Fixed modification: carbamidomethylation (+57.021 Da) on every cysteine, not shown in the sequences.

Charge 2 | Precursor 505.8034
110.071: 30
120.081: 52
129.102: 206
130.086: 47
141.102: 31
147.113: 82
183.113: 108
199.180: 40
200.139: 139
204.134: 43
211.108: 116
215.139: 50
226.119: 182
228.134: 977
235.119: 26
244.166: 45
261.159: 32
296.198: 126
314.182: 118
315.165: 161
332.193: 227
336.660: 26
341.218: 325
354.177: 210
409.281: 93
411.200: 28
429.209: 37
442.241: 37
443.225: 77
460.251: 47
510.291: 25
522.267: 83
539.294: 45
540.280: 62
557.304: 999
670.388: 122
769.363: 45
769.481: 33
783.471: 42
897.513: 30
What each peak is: 557.304 [y5]; 228.134 [b2]; 341.218 [b3]; 332.193 [y3]; 354.177 [internal PQQ]; 129.102 [y1-H2O]; 226.119 [internal PQ]; 315.165 [y3-NH3]; 200.139 [a2]; 670.388 [y6]; 314.182 [y3-H2O]; 211.108 [b2-NH3]; 147.113 [y1]; 443.225 [y4-NH3]; 540.280 [y5-NH3]; 130.086 [y1-NH3]; 460.251 [y4]; 204.134 [y2]; 783.471 [y7]; 442.241 [y4-H2O]; 897.513 [y8]; 411.200 [internal PQQG]
Best candidate: INLIPQQGK
Est. probability: 0.99
Mods: none | Formula: C45H79N13O13 | Theoretical neutral mass: 1009.5920 Da | Precursor error: +0.2 ppm | Explained intensity: 82%

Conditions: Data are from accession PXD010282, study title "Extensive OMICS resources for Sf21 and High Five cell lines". Species listed for the study: Spodoptera frugiperda and Trichoplusia ni. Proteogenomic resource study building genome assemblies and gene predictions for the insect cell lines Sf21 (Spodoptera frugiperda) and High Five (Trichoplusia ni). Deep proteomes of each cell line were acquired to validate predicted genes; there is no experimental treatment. Sample conditions: strain: Sf21; material: cells; extract: tryptic peptides, high pH reversed-phase prefractionated; method: MaxQuant Andromeda peak list, HCD FTMS. Proteolytic enzyme: trypsin. These are deconvoluted peaks, so an ion of higher charge, the precursor included, can appear at its 1+ m/z.